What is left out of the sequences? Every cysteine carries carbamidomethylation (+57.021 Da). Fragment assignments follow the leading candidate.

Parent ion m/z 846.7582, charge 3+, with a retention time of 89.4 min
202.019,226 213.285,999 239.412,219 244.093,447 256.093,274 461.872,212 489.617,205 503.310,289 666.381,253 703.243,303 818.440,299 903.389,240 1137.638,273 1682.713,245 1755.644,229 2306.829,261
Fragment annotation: 503.310 [y5], 666.381 [y6 +Y], 818.440 [y15++], 244.093 [b2 +DQ], 703.243 [b6]
Top hit: DQTDDQVTIDSALATQK(+42.01)YSVAVK, probability 0.60
Measured neutral mass: 2537.253 Da

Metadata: Sample from Homo sapiens. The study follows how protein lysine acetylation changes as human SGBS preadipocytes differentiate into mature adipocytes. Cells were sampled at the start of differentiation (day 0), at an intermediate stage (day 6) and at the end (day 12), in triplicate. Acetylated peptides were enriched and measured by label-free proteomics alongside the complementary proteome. Sample conditions: strain: SGBS; material: differentiating adipocytes (cells); treatment: adipogenic differentiation; extract: acetyl-lysine immunoaffinity enriched peptides. The proteins underwent trypsin digestion. Spectrometer: Q Exactive HF.